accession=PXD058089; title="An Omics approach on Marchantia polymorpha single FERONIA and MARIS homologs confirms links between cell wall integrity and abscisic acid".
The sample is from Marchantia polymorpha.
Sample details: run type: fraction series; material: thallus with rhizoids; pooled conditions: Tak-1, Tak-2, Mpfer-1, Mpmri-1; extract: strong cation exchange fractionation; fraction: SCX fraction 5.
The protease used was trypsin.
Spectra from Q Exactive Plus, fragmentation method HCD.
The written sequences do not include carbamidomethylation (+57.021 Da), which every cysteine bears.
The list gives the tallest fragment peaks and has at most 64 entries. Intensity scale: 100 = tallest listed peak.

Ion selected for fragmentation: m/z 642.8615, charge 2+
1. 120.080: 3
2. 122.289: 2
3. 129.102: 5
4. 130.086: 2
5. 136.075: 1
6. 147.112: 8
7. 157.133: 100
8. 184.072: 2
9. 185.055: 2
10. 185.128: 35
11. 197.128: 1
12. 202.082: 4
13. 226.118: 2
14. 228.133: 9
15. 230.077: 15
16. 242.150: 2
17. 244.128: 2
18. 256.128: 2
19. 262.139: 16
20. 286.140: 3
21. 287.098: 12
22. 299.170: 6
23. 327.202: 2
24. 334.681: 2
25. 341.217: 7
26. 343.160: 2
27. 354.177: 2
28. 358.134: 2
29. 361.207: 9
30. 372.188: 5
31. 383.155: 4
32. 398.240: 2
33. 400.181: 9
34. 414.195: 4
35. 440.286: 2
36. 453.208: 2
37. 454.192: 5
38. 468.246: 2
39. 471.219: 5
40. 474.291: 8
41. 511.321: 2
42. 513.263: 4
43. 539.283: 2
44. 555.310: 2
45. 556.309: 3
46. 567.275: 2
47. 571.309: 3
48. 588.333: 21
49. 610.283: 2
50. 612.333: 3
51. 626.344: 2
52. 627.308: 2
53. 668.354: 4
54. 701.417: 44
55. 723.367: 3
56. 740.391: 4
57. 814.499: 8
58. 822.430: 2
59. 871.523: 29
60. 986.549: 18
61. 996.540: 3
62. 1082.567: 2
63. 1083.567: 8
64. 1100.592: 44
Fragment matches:
147.112 y1
262.139 y2
361.207 y3
474.291 y4
588.333 y5
701.417 y6
814.499 y7
871.523 y8
986.549 y9
1100.592 y10
185.128 b2
299.170 b3
414.195 b4
471.219 b5
129.102 y1-H2O
130.086 y1-NH3
244.128 y2-H2O
571.309 y5-NH3
1083.567 y10-NH3
453.208 b5-H2O
454.192 b5-NH3
567.275 b6-NH3
157.133 a2
202.082 int(ND-CO)
228.133 int(IN)
230.077 int(ND)
286.140 int(DGI)
287.098 int(NDG)
327.202 int(NLV)
341.217 int(IIN)
343.160 int(IND)
398.240 int(GIIN)
400.181 int(INDG)
440.286 int(INLV)
Interpretation: AINDGIINLVDK 99%
Modifications: none
Elemental formula: C56H97N15O19
Calculated mass: 1283.7085 Da
Matched intensity: 86%
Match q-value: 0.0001
Source protein: ENTH domain-containing protein (AXG93_3524s1160, A0A176WT54)
Taxon: Marchantia polymorpha
Residues the ladder does not order: A1-I2